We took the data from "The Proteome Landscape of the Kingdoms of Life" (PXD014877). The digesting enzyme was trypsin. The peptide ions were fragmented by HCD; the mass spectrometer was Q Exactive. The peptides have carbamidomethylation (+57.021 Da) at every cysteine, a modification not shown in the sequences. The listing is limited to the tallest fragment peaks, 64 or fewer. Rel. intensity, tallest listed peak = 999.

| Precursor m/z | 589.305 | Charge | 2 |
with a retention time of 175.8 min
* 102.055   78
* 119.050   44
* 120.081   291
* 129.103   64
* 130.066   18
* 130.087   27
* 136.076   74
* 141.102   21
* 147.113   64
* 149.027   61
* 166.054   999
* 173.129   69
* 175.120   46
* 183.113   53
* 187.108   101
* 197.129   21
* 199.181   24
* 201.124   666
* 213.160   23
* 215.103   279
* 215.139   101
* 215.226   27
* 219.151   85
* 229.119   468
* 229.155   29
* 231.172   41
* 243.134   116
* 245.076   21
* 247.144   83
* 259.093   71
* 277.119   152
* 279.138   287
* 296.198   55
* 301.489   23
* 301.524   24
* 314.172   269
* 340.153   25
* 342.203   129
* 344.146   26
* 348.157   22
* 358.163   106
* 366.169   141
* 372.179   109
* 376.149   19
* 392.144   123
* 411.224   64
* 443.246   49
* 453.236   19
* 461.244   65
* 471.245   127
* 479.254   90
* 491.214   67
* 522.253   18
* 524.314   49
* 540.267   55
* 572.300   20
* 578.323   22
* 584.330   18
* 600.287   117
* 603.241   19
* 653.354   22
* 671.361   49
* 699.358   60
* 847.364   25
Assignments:
m/z 166.054: y(1)
m/z 201.124: a(2)
m/z 229.119: b(2)
m/z 279.138: y(2)
m/z 366.169: y(3)
m/z 342.203: b(3)
m/z 471.245: b(4)
m/z 600.287: b(5)
m/z 243.134: internal LE
m/z 372.179: internal LEE
m/z 358.163: internal EEV
m/z 215.139: y(2)-CH4SO
m/z 479.254: y(4)
m/z 102.055: E immonium
m/z 259.093: internal EE
m/z 461.244: y(4)-H2O
m/z 699.358: b(6)
m/z 671.361: a(6)
m/z 340.153: internal EEV-H2O
m/z 213.160: internal VL
m/z 348.157: y(3)-H2O
m/z 578.323: y(5)
m/z 453.236: b(4)-H2O
Suggested sequence: DLLEEVLSLM[Oxidation] - firm
PTMs: oxidation on M10; Calculated mass: 1176.5948 Da; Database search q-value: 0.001; Protein match: Small ribosomal subunit protein mS39 (PTCD3, A0A8V0YWH6); Organism: Gallus gallus; Measured neutral mass: 1176.595 Da